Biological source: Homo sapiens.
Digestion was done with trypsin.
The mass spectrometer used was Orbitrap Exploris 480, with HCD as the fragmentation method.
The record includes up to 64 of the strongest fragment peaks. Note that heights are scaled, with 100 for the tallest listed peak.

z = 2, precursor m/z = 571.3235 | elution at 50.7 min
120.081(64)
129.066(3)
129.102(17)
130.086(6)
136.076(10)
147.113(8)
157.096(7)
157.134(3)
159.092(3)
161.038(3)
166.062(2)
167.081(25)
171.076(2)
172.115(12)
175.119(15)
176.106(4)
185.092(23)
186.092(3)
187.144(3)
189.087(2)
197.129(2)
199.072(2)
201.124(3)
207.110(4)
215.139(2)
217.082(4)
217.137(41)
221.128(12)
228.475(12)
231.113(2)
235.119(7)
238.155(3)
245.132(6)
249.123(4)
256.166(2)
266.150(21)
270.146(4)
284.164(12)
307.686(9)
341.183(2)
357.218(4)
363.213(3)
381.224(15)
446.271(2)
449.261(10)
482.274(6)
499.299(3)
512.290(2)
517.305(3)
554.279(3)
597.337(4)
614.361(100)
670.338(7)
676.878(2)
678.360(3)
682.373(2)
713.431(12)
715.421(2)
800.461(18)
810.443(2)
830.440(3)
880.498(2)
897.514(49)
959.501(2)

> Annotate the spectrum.
157.096 int(PS-28), 167.081 int(PS-18), 175.119 y1, 185.092 int(PS), 197.129 int(VP), 217.137 a2, 245.132 b2, 270.146 int(PAT), 307.686 y6^2+, 341.183 int(PATA), 357.218 y7^2+, 446.271 y4, 449.261 y9^2+, 499.299 y5-18, 517.305 y5, 597.337 y6-17, 614.361 y6, 678.360 b7-18, 713.431 y7, 800.461 y8, 880.498 y9-17, 897.514 y9

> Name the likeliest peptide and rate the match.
{"MLPSVPATAVR": "near certain"}